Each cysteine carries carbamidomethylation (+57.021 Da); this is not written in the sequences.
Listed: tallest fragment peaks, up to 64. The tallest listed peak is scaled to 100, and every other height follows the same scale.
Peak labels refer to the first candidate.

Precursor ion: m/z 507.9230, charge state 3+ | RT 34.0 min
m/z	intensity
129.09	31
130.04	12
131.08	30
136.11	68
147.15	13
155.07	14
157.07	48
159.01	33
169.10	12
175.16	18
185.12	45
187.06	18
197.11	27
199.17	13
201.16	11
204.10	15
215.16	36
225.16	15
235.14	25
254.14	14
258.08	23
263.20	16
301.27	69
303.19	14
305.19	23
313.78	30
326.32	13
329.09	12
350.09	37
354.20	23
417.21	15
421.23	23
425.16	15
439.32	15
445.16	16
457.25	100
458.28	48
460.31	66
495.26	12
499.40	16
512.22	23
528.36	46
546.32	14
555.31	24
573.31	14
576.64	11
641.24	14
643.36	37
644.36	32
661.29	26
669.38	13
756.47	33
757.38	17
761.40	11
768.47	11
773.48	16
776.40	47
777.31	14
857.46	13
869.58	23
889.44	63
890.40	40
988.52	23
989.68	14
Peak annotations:
m/z 147.15: y1
m/z 303.19: y2
m/z 417.21: y3
m/z 546.32: y4
m/z 661.29: y5
m/z 776.40: y6
m/z 889.44: y7
m/z 445.16: y7^2
m/z 988.52: y8
m/z 576.64: y9^2
m/z 641.24: y10^2
m/z 669.38: y11^2
m/z 185.12: b2
m/z 129.09: y1-18
m/z 157.07: a2
m/z 136.11: imm Y
m/z 777.31: y6+i
m/z 890.40: y7+i
m/z 989.68: y8+i
Leading candidate: LAGEYVLDDENRK
Certainty: near certain, 99%
PTMs: none
Calculated mass: 1520.7471 Da
Precursor mass error: +0.1 ppm
Share of listed intensity explained: 32%
Bond coverage: 11 of 12
Source protein: Cobaltochelatase, CobN subunit (cobN, A0QZ17)
Location: 1149-1161
Taxon: Mycolicibacterium smegmatis
Neutral mass: 1520.747 Da
Stretches of unproven order: L1-A2

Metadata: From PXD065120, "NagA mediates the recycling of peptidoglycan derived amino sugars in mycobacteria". Source organism: Mycolicibacterium smegmatis. Conditions of this sample: material: whole cells; medium: Middlebrook 7H9; time: mid-exponential phase (OD600 0.8); genotype: nagA deletion mutant. The enzyme used for digestion was trypsin. What were the spectra measured on? Orbitrap Fusion. Low-resolution MS/MS; allow 0.5 m/z on fragment masses.